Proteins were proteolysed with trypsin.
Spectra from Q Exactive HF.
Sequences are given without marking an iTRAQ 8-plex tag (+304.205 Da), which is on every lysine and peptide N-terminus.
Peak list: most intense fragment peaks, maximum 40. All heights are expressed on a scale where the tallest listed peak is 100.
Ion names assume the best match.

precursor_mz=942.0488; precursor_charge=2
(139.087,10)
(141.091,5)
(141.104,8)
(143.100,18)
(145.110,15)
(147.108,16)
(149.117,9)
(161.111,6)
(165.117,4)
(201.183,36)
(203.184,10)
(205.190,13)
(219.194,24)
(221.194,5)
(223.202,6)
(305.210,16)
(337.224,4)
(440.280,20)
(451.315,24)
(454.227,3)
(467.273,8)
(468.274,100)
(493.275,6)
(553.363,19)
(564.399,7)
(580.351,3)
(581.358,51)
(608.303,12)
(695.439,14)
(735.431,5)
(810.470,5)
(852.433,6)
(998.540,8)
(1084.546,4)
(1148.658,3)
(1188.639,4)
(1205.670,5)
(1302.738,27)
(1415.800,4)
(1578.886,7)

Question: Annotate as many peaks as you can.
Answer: y1 451.32, y2 564.40, y3 695.44, y4 810.47, y7 1148.66, y8 1205.67, y9 1302.74, y10 1415.80, b1 468.27, b2 581.36, b4 735.43, b8 1188.64, a1 440.28, a2 553.36, int(PLQD) 454.23, int(PGPLQ) 493.28, int(PGPLQD) 608.30, whole tag 305.21

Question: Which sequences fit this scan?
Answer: {"YLPGPLQDMLK": "99%"}